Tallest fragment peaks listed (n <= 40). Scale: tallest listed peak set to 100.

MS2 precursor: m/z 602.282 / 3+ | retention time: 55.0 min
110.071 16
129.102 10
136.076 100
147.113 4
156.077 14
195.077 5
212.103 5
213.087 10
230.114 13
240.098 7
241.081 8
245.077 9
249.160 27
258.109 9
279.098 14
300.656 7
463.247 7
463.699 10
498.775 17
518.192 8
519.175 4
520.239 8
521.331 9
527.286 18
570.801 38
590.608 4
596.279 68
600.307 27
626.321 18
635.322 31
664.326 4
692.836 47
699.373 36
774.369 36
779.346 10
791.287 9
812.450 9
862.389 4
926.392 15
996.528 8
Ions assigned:
y3	463.247
y4	600.307
y4++	300.656
y5	699.373
y6	812.450
y8++	498.775
y9++	527.286
y10++	570.801
y11++	635.322
y12++	692.836
y13++	774.369
b2	258.109
y11-H2O++	626.321
b2-H2O	240.098
b2-NH3	241.081
b4-H2O	518.192
b4-NH3	519.175
b7-H2O	791.287
a2	230.114
p-H2O+++	596.279
internal DE	245.077
internal YD	279.098
internal VHRK	521.331
immonium H	110.071
immonium Y	136.076
Possible identities:
1) QEYDESGPSIVHRKC[+57.0215], 0.99
Molecular formula: C75H117N23O27S | Intensity explained: 80% | Bond coverage: 10 of 14 | Precursor neutral mass: 1803.824 Da | Order not fixed by the main ion series: Q1-E2, P8-S9, R13-C15

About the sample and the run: This one is from Homo sapiens. Sample details: method: Q Exactive, LC-MS/MS. Fragmentation used: HCD.